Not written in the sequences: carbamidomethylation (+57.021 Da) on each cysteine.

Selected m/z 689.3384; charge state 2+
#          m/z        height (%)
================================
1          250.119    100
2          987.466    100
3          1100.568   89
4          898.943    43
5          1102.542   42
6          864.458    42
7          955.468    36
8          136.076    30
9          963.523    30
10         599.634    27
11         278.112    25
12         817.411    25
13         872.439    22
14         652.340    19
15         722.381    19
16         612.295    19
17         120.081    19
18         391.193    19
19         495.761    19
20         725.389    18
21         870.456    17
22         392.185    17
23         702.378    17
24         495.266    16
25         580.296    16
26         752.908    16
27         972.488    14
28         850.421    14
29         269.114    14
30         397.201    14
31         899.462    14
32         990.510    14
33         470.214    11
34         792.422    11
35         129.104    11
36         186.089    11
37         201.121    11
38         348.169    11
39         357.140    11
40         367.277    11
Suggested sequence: NYLDFINTYSK
Assignment confidence: 99%
Could also be: none in contention
Modified residues: none
Formula: C64H92N14O20
Calculated monoisotopic mass: 1376.6612 Da
Precursor mass error: +0.7 ppm
Share of listed intensity explained: 45%
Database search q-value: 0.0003
Neutral mass: 1376.662 Da
Order taken from the database: N1-Y2, N7-T8, Y9-K11
Peak annotations:
120.08 immonium F
136.08 immonium Y
250.12 a2
278.11 b2
391.19 b3
397.20 y3
612.30 y5
725.39 y6
872.44 y7
987.47 y8
1100.57 y9

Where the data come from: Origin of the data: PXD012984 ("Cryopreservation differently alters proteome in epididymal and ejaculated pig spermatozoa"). Sample: Sus scrofa domesticus. Proteolytic enzyme: trypsin. Acquisition was done on TripleTOF 5600.